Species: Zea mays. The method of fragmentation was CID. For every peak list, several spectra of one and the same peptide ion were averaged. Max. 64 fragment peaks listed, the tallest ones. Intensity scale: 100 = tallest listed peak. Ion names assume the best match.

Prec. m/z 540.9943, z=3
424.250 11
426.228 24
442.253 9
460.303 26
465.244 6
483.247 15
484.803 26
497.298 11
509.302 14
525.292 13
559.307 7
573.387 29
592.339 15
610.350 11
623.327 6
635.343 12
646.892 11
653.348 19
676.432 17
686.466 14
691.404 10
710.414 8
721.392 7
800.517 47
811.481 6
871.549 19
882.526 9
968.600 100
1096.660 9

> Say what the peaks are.
426.228 b5 | 442.253 internal-NLLT | 460.303 y4 | 484.803 y9^2+ | 497.298 a6 | 509.302 internal-PANLL | 525.292 b6 | 573.387 y5 | 610.350 internal-PANLLT | 635.343 b7-H2O | 646.892 y12^2+ | 653.348 b7 | 686.466 y6 | 800.517 y7 | 871.549 y8 | 968.600 y9 | 1096.660 y10

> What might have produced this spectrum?
#1 AVASPVQPANLLTVLK (confidence 0.99)

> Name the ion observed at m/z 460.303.
mz=460.303; ion=y4; description=the last 4 residues (TVLK), charge 1+

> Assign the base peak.
The peak at m/z 968.600 is y9: the last 9 residues (PANLLTVLK), charge 1+.

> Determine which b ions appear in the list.
b5, b6 and b7.

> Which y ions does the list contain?
y4, y5, y6, y7, y8, y9, y10 and y12.